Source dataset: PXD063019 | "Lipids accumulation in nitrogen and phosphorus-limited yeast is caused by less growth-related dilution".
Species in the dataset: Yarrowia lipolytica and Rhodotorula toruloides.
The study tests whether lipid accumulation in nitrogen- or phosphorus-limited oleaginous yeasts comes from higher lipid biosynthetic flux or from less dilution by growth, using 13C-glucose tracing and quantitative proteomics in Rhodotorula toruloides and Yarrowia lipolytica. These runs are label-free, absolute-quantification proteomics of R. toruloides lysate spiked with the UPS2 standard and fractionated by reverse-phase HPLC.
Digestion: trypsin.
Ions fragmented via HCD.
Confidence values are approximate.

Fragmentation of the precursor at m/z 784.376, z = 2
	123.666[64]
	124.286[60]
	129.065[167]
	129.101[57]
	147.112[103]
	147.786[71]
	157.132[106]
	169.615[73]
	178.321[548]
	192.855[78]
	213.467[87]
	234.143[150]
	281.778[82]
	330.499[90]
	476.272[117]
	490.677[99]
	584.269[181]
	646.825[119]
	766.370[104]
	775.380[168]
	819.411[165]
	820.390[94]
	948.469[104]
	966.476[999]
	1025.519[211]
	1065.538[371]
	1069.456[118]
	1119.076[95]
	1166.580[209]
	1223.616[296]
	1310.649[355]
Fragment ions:
- y1 +K, 147.11
- y2 +S, 234.14
- y4 +EI, 476.27
- y7 +DEV, 819.41
- y8 +F, 966.48
- y9 +V, 1065.54
- y10 +T, 1166.58
- y11 +G, 1223.62
- y12 +S, 1310.65
- b2 +GA, 129.07
- y1-H2O, 129.10
- y8-H2O, 948.47
- y12-H2O²⁺, 646.83
- b7-H2O, 584.27
- prec-H2O²⁺, 775.38
Peptide call: GAESGTVFDEVEISK
Reliability: firm, 99%
Mods: none | Elemental formula: C67H106N16O27 | Theoretical neutral mass: 1566.7413 Da | Backbone bonds with an ion: 10 of 14 | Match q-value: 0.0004 | Species: Rhodotorula toruloides | Residues the ladder does not order: G1-A2, D9-V11, E12-I13